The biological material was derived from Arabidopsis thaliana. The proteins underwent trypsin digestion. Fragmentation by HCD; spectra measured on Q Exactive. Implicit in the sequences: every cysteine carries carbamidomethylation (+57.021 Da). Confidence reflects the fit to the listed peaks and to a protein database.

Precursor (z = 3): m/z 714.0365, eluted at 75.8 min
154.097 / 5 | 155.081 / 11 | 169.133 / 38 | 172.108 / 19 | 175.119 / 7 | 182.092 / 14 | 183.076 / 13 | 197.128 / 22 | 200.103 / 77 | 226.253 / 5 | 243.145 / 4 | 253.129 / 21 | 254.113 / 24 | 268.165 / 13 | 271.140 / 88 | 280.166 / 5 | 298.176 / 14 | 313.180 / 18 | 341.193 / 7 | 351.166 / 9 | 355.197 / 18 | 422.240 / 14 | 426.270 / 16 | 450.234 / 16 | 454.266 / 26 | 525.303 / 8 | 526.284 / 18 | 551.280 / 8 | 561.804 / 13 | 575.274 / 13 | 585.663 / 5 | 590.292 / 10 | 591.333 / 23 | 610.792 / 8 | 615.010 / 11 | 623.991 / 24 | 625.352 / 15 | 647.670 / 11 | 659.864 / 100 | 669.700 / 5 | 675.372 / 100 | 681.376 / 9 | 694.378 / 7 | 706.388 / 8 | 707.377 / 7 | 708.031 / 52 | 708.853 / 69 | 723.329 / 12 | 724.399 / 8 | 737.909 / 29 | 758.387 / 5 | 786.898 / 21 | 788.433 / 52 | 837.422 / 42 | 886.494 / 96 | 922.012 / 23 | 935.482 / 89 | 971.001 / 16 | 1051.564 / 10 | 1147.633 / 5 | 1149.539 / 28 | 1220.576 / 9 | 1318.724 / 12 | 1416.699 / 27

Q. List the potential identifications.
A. QAAPVTGVPVAPTLDQRPS[+79.9663]R (prob. 99%)

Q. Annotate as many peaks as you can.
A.
169.133	int PV-CO
172.108	a2
175.119	y1
182.092	b2-H2O
183.076	b2-NH3
197.128	int PV
200.103	b2
243.145	a3
253.129	b3-H2O
254.113	b3-NH3
268.165	int APV
271.140	b3
280.166	int PVT-H2O
298.176	int PVT
313.180	y5-H3PO4++
341.193	y3-H3PO4
351.166	b4-NH3
355.197	int PVTG
450.234	b5-NH3
454.266	int PVTGV
526.284	y9-H3PO4++
551.280	b6-NH3
561.804	y10-H3PO4++
575.274	y9++
610.792	y10++
623.991	y17+++
625.352	y5-H3PO4
647.670	y18+++
659.864	y12-H3PO4++
681.376	p-H3PO4+++
706.388	b8-H2O
707.377	b8-NH3
708.031	p-H2O+++
708.853	y12++
723.329	y5
724.399	b8
737.909	y14-H3PO4++
758.387	y13++
786.898	y14++
788.433	y15-H3PO4++
837.422	y15++
886.494	y17-H3PO4++
922.012	y18-H3PO4++
935.482	y17++
971.001	y18++
1051.564	y9-H3PO4
1149.539	y9
1220.576	y10
1318.724	y12-H3PO4
1416.699	y12